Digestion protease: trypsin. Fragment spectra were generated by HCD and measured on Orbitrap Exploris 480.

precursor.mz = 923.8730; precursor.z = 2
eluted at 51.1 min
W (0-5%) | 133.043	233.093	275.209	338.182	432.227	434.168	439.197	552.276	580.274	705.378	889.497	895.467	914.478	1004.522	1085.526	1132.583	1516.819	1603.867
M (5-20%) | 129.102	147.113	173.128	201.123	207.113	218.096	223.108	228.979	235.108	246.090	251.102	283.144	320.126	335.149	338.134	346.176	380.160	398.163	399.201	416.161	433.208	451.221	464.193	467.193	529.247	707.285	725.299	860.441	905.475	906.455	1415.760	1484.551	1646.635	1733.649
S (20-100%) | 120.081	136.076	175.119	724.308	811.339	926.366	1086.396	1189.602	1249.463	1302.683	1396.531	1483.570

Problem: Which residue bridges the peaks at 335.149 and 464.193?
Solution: The gap equals 129.044 and corresponds to glutamate (E), which has a residue mass of 129.043.

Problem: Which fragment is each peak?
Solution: 175.119 = y1, 335.149 = y2, 464.193 = y3, 724.308 = y5, 811.339 = y6, 926.366 = y7, 1086.396 = y8, 1249.463 = y9, 1396.531 = y10, 1483.570 = y11, 1646.635 = y12, 1733.649 = y13, 201.123 = b2, 451.221 = b4, 707.285 = y5-17, 346.176 = b3-18, 433.208 = b4-18, 580.274 = b5-18, 173.128 = a2, 207.113 = internal SF-28, 223.108 = internal SY-28, 233.093 = internal SY-18, 235.108 = internal SF, 251.102 = internal SY, 320.126 = internal SYS-18, 338.134 = internal SYS, 120.081 = imm(F), 133.043 = imm(C(cam)), 136.076 = imm(Y)

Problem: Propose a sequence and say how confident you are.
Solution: LSYSFYC(cam)DSPYEC(cam)R
Conf.: confident

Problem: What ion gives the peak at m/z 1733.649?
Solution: Peak m/z 1733.649 -> y13: the last 13 residues (SYSFYCDSPYECR), charge 1+.

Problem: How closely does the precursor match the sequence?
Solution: Compared with the calculated m/z (923.8742), the error amounts to -1.3 ppm.

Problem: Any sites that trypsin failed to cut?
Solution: No missed sites.

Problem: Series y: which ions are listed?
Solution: y1, y2, y3, y5, y6, y7, y8, y9, y10, y11, y12 and y13.